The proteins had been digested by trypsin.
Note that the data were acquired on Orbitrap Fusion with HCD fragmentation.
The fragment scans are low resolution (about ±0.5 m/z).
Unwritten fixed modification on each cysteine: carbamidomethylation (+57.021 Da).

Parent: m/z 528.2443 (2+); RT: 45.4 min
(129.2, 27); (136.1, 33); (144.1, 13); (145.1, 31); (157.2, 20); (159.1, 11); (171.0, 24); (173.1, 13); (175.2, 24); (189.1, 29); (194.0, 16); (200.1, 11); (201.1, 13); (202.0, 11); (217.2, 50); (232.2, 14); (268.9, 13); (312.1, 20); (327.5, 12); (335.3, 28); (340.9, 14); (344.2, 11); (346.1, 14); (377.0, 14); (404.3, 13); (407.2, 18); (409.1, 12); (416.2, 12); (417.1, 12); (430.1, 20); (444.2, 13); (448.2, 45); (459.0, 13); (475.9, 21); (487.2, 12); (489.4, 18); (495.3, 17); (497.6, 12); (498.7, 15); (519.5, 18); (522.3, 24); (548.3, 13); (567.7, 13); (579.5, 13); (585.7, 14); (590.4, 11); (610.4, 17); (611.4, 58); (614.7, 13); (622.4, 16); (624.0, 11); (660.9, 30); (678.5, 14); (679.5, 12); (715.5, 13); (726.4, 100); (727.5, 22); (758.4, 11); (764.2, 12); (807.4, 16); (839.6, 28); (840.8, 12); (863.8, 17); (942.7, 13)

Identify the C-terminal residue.
Arginine, written R.

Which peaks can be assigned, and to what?
175.2 [y1], 335.3 [y2], 448.2 [y3], 611.4 [y4], 726.4 [y5], 839.6 [y6], 217.2 [b2], 157.2 [y1-H2O], 590.4 [b5-H2O], 189.1 [a2], 519.5 [precursor-H2O(2+)], 136.1 [imm. Y], 727.5 [y5 isotope]

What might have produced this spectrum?
TDIDYLCR (almost certain)

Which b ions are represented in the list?
b2.

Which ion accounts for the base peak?
m/z 726.4 is due to y5, that is, the last 5 residues (DYLCR), charge 1+.

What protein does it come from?
2-isopropylmalate synthase (leuA, A0A2N9AQT8), residues 153 to 160.